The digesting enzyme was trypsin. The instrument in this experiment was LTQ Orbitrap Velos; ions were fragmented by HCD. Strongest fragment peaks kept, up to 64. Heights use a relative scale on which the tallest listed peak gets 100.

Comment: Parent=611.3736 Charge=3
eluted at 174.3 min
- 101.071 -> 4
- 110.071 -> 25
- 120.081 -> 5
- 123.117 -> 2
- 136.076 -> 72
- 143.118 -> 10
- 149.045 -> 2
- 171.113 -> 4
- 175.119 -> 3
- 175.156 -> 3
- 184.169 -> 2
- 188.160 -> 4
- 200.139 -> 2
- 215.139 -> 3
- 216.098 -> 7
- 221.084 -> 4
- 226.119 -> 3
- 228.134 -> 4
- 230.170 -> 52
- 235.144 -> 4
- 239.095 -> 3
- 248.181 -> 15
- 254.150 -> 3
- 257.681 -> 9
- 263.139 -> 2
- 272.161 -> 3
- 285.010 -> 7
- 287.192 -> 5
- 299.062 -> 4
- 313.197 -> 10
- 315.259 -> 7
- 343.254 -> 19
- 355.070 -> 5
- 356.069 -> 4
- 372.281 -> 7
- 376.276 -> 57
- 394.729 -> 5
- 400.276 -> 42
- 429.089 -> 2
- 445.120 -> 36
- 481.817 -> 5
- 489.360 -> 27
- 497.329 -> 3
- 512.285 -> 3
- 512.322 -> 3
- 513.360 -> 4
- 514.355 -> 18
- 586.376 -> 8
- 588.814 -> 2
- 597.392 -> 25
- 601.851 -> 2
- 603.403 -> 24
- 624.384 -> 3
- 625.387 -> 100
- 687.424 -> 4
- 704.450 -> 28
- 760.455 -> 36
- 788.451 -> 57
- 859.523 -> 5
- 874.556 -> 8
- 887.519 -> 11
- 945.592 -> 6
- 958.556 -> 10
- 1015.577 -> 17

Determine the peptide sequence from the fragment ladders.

A precursor at m/z 611.3736 with charge 3+ means a neutral mass of 1831.099 Da.

Start at 19.018 (water plus a proton) and follow the y series from the C-terminus:
y1 376.276: +357.258 = K(+229.16)
y2 489.360: +113.084 = L/I
y3 603.403: +114.043 = N
y4 704.450: +101.047 = T
y6 874.556: +170.106 = a gap (could be A + V, or G + L/I, in either order)
y7 945.592: +71.036 = A
MH+ exceeds the last y ion by 886.51, corresponding to a stretch that the mass alone does not identify

b ions read from the N-terminal end; the starting point is a proton (1.007):
b1 343.254: +342.247 = L/I with the terminal +229.16
b2 400.276: +57.022 = G
b3 497.329: +97.053 = P
b4 625.387: +128.058 = Q
b5 788.451: +163.064 = Y
b6 887.519: +99.068 = V
b7 958.556: +71.037 = A
b8 1015.577: +57.021 = G

Joining the ladders at b 1015.577 and y 704.450: 113.09 = L/I

The matched peptide reads [TMT6plex]-LGPQYVAGITNLK[TMT6plex] and has a calculated mass of 1831.097 Da. The ladders do not distinguish L from I.

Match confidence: confident, 99%
Explained peaks: 101.071 = immonium Q; 136.076 = immonium Y; 143.118 = internal VA-CO; 171.113 = internal VA; 200.139 = internal NL-CO; 215.139 = internal IT; 216.098 = internal TN; 226.119 = internal PQ; 228.134 = internal NL; 230.170 = intact tag; 235.144 = internal YV-CO; 254.150 = internal GIT-H2O; 263.139 = internal YV; 272.161 = internal GIT; 315.259 = a1; 343.254 = b1; 372.281 = a2; 376.276 = y1; 400.276 = b2; 489.360 = y2; 497.329 = b3; 586.376 = y3-NH3; 597.392 = a4; 603.403 = y3; 625.387 = b4; 687.424 = y4-NH3; 704.450 = y4; 760.455 = a5; 788.451 = b5; 859.523 = a6; 874.556 = y6; 887.519 = b6; 945.592 = y7; 958.556 = b7; 1015.577 = b8